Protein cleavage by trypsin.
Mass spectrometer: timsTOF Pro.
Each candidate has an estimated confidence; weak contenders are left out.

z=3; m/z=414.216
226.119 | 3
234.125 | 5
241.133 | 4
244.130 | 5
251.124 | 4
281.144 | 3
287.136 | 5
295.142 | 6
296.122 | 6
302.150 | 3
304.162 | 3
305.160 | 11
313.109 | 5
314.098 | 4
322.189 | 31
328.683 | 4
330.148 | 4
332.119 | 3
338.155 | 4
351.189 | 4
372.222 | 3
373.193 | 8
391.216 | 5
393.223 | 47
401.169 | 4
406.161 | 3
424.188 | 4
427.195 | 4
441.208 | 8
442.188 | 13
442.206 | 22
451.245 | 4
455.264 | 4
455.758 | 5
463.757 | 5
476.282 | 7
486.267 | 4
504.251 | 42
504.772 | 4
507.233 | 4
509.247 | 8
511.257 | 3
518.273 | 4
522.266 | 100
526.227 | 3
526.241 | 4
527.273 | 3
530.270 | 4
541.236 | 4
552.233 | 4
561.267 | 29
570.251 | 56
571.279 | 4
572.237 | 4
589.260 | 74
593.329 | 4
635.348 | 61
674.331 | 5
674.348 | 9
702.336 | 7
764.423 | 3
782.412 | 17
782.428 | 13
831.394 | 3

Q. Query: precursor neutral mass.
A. 1239.626 Da; that is (m/z − 1.00728) times 3.

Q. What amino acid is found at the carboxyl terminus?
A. Arginine, R.

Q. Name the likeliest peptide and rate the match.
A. QSDKFLEAFR [0.99]

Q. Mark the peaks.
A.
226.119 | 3 ?
234.125 | 5 ?
241.133 | 4 ?
244.130 | 5 int. DK
251.124 | 4 ?
281.144 | 3 ?
287.136 | 5 ?
295.142 | 6 ?
296.122 | 6 ?
302.150 | 3 ?
304.162 | 3 ?
305.160 | 11 y2-NH3
313.109 | 5 b3-H2O
314.098 | 4 b3-NH3
322.189 | 31 y2
328.683 | 4 ?
330.148 | 4 ?
332.119 | 3 ?
338.155 | 4 ?
351.189 | 4 b6-H2O++
372.222 | 3 ?
373.193 | 8 ?
391.216 | 5 ?
393.223 | 47 y3
401.169 | 4 ?
406.161 | 3 ?
424.188 | 4 ?
427.195 | 4 ?
441.208 | 8 b4-H2O
442.188 | 13 b4-NH3
442.206 | 22 ?
451.245 | 4 ?
455.264 | 4 ?
455.758 | 5 y7++
463.757 | 5 ?
476.282 | 7 ?
486.267 | 4 ?
504.251 | 42 y4-H2O
504.772 | 4 ?
507.233 | 4 ?
509.247 | 8 ?
511.257 | 3 ?
518.273 | 4 ?
522.266 | 100 y4
526.227 | 3 ?
526.241 | 4 ?
527.273 | 3 ?
530.270 | 4 ?
541.236 | 4 ?
552.233 | 4 ?
561.267 | 29 ?
570.251 | 56 ?
571.279 | 4 ?
572.237 | 4 ?
589.260 | 74 b5-NH3
593.329 | 4 ?
635.348 | 61 y5
674.331 | 5 ?
674.348 | 9 ?
702.336 | 7 b6-NH3
764.423 | 3 ?
782.412 | 17 y6
782.428 | 13 ?
831.394 | 3 b7-NH3

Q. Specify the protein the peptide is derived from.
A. TonB accessory protein exbB (exbB, A0A0H3CAE9), residues 121 to 130.

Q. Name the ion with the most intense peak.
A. m/z 522.266, ion y4, the last 4 residues (EAFR), charge 1+.